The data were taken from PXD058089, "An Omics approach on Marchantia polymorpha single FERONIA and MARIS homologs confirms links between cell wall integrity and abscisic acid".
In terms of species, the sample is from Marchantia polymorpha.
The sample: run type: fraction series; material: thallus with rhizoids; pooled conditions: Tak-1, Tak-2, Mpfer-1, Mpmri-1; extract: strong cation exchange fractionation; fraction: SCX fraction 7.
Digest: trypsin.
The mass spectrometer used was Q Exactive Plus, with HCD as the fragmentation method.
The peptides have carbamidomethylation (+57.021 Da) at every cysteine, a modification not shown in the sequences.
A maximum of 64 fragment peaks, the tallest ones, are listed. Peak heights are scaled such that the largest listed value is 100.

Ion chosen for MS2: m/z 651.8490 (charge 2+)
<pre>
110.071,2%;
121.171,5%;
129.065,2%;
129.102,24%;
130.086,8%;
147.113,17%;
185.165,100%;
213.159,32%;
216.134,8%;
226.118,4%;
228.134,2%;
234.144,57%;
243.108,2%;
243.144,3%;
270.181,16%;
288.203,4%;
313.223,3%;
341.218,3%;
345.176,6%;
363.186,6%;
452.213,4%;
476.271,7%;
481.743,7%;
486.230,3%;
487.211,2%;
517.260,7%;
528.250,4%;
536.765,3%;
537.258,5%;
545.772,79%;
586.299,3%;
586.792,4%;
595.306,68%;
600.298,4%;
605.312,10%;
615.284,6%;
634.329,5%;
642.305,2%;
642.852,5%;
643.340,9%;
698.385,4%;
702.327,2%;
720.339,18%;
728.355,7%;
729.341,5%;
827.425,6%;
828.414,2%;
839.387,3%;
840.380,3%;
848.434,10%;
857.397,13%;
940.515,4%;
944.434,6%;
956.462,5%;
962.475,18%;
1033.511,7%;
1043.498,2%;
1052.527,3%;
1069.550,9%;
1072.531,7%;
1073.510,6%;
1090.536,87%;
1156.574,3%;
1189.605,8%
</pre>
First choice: IVGANKDELESK (confidence 99%)
Mods: none | Chemical formula: C55H95N15O21 | Precursor error: +0.6 ppm | Backbone bonds with an ion: 11 of 11 | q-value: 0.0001 | Protein: Thioredoxin domain-containing protein (AXG93_4905s1230, A0A176VJ31) | Location: 96-107 | Precursor neutral mass: 1301.683 Da
Assignments:
185.17 → a2
1090.54 → y10
545.77 → y10^2
595.31 → y11^2
234.14 → y2
213.16 → b2
129.10 → y1-H2O
720.34 → y6
962.48 → y8
147.11 → y1
270.18 → b3
605.31 → y5
848.43 → y7
1069.55 → b10
643.34 → precursor-NH3^2
216.13 → y2-H2O
1189.61 → y11
130.09 → y1-NH3
1033.51 → y9
517.26 → y9^2
476.27 → y4
481.74 → y8^2
1072.53 → y10-H2O
363.19 → y3
827.43 → b8
1073.51 → y10-NH3
345.18 → y3-H2O
537.26 → y10-NH3^2
586.79 → y11-NH3^2
940.52 → b9
698.39 → b7
586.30 → y11-H2O^2
243.14 → internal NK
536.77 → y10-H2O^2
1156.57 → b11
341.22 → b4
313.22 → a4
1052.53 → b10-NH3
702.33 → y6-H2O
129.07 → internal GA
228.13 → internal VGA
243.11 → internal GAN
487.21 → internal NKDE